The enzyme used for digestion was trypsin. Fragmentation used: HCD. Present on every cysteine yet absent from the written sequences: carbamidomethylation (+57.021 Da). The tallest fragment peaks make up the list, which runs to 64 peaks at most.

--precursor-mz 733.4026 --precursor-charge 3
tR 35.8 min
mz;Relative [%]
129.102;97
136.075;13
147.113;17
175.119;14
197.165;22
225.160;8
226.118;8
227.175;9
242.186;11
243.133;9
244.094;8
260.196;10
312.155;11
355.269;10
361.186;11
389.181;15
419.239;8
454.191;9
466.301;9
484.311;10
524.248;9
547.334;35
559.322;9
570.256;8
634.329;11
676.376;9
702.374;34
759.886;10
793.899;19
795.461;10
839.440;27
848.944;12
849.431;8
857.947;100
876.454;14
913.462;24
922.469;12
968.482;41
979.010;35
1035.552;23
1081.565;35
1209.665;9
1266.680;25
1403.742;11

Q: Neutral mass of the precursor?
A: 2197.186 Da, the result of (m/z minus 1.00728) times 3.

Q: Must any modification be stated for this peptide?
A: No, there is none to report.

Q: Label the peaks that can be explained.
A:
129.102: y1-H2O
136.075: imm(Y)
147.113: y1
225.160: b2-NH3
227.175: int. LL
242.186: b2
243.133: int. LE
312.155: int. PVD
355.269: b3
466.301: b4-H2O
484.311: b4
547.334: y4
559.322: b10^2
634.329: int. PVDHGK
676.376: y5
702.374: y11^2
759.886: y12^2
795.461: b7
839.440: y6
848.944: y14-H2O^2
849.431: y14-NH3^2
857.947: y14^2
913.462: y15-H2O^2
922.469: y15^2
968.482: y7
979.010: y16^2
1035.552: y17^2
1081.565: y8
1209.665: y9
1266.680: y10
1403.742: y11

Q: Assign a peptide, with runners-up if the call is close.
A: KLLEPVDHGKIEYEPFRK
Match confidence: 99%